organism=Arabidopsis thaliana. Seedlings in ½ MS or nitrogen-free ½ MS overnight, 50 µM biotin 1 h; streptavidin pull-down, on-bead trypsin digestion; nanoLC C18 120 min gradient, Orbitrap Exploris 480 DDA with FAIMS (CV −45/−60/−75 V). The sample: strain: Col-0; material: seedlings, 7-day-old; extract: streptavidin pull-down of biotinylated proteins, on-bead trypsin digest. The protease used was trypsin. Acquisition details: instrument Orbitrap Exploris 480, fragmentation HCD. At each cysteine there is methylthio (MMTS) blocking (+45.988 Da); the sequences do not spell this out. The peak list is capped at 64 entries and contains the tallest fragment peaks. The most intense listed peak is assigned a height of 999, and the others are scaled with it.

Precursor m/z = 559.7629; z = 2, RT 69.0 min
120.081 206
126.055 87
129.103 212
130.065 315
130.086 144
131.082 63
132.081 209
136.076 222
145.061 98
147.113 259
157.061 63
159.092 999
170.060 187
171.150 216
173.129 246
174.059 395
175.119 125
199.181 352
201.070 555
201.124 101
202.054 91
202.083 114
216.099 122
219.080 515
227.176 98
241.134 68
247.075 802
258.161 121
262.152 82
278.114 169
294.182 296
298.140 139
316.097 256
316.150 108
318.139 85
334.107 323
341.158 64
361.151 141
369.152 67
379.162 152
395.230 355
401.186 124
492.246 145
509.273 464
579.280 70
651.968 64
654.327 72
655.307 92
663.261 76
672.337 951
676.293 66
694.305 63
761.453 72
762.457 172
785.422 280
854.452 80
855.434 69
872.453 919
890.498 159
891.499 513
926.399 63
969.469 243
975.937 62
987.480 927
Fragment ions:
| m/z | ion |
|---|---|
| 147.113 | y1 |
| 294.182 | y2 |
| 395.230 | y3 |
| 509.273 | y4 |
| 672.337 | y5 |
| 785.422 | y6 |
| 872.453 | y7 |
| 987.480 | y8 |
| 247.075 | b2 |
| 334.107 | b3 |
| 129.103 | y1-H2O |
| 130.086 | y1-NH3 |
| 492.246 | y4-NH3 |
| 654.327 | y5-H2O |
| 655.307 | y5-NH3 |
| 855.434 | y7-NH3 |
| 969.469 | y8-H2O |
| 316.097 | b3-H2O |
| 219.080 | a2 |
| 173.129 | internal SL-CO |
| 201.124 | internal SL |
| 216.099 | internal NT |
| 278.114 | internal YN |
| 298.140 | internal DSL-H2O |
| 316.150 | internal DSL |
| 361.151 | internal YNT-H2O |
| 379.162 | internal YNT |
| 120.081 | F immonium |
| 136.076 | Y immonium |
Leading candidate: MDSLYNTFK [99%]
Mods: none
Formula: C50H75N11O16S
Precursor error: -0.1 ppm
Intensity explained: 60%
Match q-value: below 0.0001
Precursor neutral mass: 1117.511 Da
Order not shown by the fragments: none